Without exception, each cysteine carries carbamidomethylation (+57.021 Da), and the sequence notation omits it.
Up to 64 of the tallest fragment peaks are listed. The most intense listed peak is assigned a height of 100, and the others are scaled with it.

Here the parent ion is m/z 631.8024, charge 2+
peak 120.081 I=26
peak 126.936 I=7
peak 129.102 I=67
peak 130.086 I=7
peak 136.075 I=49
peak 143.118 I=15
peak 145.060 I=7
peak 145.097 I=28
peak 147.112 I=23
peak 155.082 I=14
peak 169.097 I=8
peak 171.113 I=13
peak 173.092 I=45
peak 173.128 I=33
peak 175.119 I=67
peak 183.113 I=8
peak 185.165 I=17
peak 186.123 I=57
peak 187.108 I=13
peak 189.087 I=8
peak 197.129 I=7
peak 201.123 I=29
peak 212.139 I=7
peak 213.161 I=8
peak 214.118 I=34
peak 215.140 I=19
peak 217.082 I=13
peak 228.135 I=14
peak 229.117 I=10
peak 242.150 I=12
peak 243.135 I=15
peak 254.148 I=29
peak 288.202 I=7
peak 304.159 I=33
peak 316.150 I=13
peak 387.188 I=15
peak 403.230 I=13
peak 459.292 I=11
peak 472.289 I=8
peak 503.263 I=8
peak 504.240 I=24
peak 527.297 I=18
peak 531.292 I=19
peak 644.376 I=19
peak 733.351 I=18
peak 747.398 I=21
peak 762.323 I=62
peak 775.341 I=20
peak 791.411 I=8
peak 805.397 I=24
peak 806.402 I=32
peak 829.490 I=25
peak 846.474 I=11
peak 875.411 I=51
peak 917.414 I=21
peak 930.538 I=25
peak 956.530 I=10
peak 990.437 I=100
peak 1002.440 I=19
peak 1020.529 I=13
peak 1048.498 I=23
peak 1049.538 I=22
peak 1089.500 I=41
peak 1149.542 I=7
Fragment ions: {"y1": 175.119, "y2": 304.159, "y3": 403.230, "y4": 531.292, "y5": 644.376, "y6": 791.411, "y9": 1149.542, "b2": 229.117, "a2": 201.123, "a3": 316.150}
Peptide candidates: {"LN(+0.98)DQM(+15.99)IQVER": "85%"}
Mods: deamidation on N2 and oxidation on M5
Theoretical neutral mass: 1261.5973 Da
Mass error: -5.5 ppm
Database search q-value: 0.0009
Source protein: glutamate carboxypeptidase II (Naalad2, A0A2B4SRB4)
Precursor neutral mass: 1261.590 Da
Order taken from the database: D3-Q4

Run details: Digest: trypsin. These are HCD spectra.